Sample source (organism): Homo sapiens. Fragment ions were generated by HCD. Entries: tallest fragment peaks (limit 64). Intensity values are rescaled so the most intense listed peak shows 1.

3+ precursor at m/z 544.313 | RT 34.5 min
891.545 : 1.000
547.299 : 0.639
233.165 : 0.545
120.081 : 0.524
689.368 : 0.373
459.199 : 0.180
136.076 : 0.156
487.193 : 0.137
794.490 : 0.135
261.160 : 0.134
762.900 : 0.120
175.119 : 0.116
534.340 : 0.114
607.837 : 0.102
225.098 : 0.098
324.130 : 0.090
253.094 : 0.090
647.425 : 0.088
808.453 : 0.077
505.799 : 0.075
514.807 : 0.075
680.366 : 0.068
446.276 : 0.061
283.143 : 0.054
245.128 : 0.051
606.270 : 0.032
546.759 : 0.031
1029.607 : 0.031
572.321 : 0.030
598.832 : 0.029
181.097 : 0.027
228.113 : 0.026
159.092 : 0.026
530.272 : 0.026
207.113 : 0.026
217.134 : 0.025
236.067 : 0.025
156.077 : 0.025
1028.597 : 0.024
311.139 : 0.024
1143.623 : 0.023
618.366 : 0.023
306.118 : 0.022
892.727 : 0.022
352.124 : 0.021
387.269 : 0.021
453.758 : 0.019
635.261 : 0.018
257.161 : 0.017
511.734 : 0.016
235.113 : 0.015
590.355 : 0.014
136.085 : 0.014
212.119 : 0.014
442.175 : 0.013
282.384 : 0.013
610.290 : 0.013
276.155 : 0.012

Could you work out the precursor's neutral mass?
Applying (m/z − 1.00728) × 3 yields 1629.917 Da.

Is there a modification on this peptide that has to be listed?
None to report.

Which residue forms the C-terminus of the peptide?
R, arginine.

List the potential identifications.
LFRADHPFLFVIR, probability 0.99

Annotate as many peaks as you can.
891.545: y7+ | 233.165: a2+ | 120.081: imm(F) | 794.490: y6+ | 261.160: b2+ | 175.119: y1+ | 534.340: y4+ | 607.837: y10++ | 225.098: internal DH-CO | 324.130: internal ADH | 253.094: internal DH | 647.425: y5+ | 514.807: y8++ | 446.276: y7++ | 245.128: internal PF | 1029.607: y8+ isotope | 572.321: y9++ | 598.832: y10-H2O++ | 217.134: internal PF-CO | 1028.597: y8+ | 1143.623: y9+ | 387.269: y3+

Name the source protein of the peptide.
Serpin B7 (SERPINB7, O75635), residues 354 to 366.